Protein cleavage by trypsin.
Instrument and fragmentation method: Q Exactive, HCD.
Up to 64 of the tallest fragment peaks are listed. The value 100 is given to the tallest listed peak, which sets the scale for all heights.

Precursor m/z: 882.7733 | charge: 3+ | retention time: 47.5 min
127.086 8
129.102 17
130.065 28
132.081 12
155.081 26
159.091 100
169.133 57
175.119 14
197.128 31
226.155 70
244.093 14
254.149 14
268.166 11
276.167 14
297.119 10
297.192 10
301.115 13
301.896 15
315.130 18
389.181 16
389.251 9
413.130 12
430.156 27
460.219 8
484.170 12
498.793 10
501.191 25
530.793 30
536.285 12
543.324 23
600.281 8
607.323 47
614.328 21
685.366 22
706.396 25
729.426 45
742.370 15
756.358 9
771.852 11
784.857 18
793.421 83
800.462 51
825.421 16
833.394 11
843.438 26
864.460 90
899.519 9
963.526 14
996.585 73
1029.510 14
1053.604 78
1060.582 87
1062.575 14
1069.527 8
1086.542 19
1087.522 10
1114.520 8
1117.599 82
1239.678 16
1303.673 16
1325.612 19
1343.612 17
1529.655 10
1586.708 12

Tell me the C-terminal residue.
R = arginine.

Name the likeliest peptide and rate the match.
ADNEAPKPYQAGTWGPVASVAM[+15.9949]ITR, near certain, 99%

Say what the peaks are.
internal-GP-CO at 127.09; internal-GP at 155.08; imm W at 159.09; internal-PV-CO at 169.13; y1 at 175.12; internal-PV at 197.13; internal-PK at 226.16; internal-NE at 244.09; internal-GPV at 254.15; internal-PVA at 268.17; y2 at 276.17; internal-NEA-H2O at 297.12; internal-APK at 297.19; b3 at 301.12; internal-NEA at 315.13; internal-PYQ at 389.18; y3 at 389.25; b4-NH3 at 413.13; b4 at 430.16; internal-PYQA at 460.22; b5-NH3 at 484.17; y10-CH4SO++ at 498.79; b5 at 501.19; y10++ at 530.79; y4 at 536.29; y5-CH4SO at 543.32; y5 at 607.32; internal-PKPYQ at 614.33; internal-PKPYQA at 685.37; y6 at 706.40; y7-CH4SO at 729.43; b15-H2O++ at 784.86; y7 at 793.42; y8-CH4SO at 800.46; b16-H2O++ at 833.39; y8 at 864.46; y9 at 963.53; y10-CH4SO at 996.59; y11-CH4SO at 1053.60; y10 at 1060.58; b10 at 1114.52; y11 at 1117.60; y12-CH4SO at 1239.68; y12 at 1303.67; b13-H2O at 1325.61; b13 at 1343.61; b15 at 1586.71

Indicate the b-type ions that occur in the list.
b3, b4, b5, b10, b13 and b15.

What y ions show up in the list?
y1, y2, y3, y4, y5, y6, y7, y8, y9, y10, y11 and y12.

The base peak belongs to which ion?
m/z 159.091, ion imm W, the immonium ion of tryptophan.

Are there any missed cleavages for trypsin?
None were missed.